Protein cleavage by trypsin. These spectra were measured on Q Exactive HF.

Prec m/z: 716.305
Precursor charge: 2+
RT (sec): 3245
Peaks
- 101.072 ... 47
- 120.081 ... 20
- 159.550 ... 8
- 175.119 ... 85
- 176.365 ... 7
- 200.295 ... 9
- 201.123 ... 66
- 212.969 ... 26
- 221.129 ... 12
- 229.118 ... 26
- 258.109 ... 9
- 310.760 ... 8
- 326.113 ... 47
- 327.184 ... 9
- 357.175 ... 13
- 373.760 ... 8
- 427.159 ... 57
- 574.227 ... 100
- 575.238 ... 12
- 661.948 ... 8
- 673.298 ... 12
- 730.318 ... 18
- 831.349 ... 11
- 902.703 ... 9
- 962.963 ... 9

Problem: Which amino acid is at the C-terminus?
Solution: Arginine, symbol R.

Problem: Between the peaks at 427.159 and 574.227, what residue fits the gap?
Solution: The spacing of 147.068 matches phenylalanine (F), whose residue mass is 147.068.

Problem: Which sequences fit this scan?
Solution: DLQEDTGVFTC[+47.9847]R [90%]

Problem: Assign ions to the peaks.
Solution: imm Q = 101.072; imm F = 120.081; y1 = 175.119; a2 = 201.123; b2 = 229.118; int(QE) = 258.109; y2 = 326.113; b3 = 357.175; y3 = 427.159; y4 = 574.227; y5 = 673.298; y6 = 730.318